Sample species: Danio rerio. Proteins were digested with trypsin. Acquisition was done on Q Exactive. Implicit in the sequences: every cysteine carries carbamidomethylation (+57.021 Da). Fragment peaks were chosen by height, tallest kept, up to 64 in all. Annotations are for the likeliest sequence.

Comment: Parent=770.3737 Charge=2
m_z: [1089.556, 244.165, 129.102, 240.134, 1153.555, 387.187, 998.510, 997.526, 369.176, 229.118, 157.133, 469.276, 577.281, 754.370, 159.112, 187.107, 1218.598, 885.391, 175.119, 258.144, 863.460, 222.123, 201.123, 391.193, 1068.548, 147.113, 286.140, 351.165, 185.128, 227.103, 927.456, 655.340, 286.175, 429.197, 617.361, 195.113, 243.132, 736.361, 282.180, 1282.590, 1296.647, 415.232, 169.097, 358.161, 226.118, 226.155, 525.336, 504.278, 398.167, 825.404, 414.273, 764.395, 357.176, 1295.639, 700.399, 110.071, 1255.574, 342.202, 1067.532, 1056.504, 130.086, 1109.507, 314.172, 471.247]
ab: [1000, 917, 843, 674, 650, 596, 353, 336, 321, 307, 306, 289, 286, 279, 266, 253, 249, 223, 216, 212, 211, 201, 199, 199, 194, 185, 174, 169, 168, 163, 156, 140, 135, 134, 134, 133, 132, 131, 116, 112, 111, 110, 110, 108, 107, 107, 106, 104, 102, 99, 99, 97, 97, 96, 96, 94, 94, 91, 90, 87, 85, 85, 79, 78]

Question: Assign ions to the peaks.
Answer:
mz,ion
175.12,y1
240.13,b2-H2O
258.14,b2
369.18,b3-H2O
387.19,b3
391.19,y3
504.28,y4
577.28,y9++
617.36,y5
700.40,y6-CH4SO
764.40,y6
863.46,y7-CH4SO
927.46,y7
1056.50,y8
1089.56,y9-CH4SO
1153.56,y9
1218.60,y10-CH4SO
1282.59,y10

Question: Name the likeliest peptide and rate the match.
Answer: EKEPEYM[Oxidation]LLSER
Probability: 0.99
Runners-up: n/a

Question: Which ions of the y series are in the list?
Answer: y1, y3, y4, y5, y6, y7, y8, y9 and y10.

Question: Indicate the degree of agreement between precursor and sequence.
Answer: Calculated m/z: 770.3716; error: +2.7 ppm.

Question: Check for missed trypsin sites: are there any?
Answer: Missed cleavage count: 1; located after K2.